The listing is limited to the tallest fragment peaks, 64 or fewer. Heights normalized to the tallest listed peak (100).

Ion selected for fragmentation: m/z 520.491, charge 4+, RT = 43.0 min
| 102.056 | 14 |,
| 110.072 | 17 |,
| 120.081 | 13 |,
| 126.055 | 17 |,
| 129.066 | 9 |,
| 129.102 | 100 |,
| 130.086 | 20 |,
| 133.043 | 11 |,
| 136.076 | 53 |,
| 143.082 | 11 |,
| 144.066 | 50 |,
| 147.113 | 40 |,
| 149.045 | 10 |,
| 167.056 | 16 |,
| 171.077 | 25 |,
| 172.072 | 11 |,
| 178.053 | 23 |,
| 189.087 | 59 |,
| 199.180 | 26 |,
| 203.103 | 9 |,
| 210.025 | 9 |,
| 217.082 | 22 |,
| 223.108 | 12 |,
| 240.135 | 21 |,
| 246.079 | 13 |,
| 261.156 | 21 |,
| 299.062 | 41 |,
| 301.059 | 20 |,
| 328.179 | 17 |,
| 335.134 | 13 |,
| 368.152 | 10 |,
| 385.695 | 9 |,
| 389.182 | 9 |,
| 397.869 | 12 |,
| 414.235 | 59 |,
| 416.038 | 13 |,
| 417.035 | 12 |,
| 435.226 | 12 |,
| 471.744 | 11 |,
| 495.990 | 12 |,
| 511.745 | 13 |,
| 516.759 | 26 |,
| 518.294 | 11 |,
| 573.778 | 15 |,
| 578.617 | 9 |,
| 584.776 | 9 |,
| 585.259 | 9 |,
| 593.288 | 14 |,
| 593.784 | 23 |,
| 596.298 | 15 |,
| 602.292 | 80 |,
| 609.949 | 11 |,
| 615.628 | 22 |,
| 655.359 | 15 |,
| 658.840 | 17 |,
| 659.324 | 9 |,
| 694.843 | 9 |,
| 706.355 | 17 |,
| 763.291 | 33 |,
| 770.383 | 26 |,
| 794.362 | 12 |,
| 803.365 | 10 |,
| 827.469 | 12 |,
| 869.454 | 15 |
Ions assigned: 102.056 = imm(E), 110.072 = imm(H), 129.102 = y1-H2O, 130.086 = y1-NH3, 133.043 = imm(C(cam)), 136.076 = imm(Y), 147.113 = y1, 172.072 = internal GN, 189.087 = a2, 217.082 = b2, 261.156 = y2, 328.179 = y5 2+, 335.134 = internal GNY, 385.695 = y6 2+, 435.226 = y7 2+, 516.759 = y8 2+, 518.294 = y4, 573.778 = y9 2+, 578.617 = y14 3+, 585.259 = b5-H2O, 593.288 = y10-H2O 2+, 593.784 = y10-NH3 2+, 602.292 = y10 2+, 655.359 = y5, 658.840 = y11 2+, 763.291 = b6, 770.383 = y6, 794.362 = y13-H2O 2+, 803.365 = y13 2+, 869.454 = y7
Peptide: DTEKEC(cam)IGNYVDHEKNK - secure, 99%
Modifications: carbamidomethylation on C6
Theoretical neutral mass: 2077.9375 Da
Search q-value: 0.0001
From protein: Voltage-dependent R-type calcium channel subunit alpha-1E (CACNA1E, Q15878)
Taxon: Homo sapiens

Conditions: The sample was prepared from Homo sapiens. The sample: material: brain; extract: sarkosyl-insoluble fraction; method: label-free LC-MS/MS, Q Exactive Plus. The proteins were cleaved with trypsin. Fragmentation mode: HCD.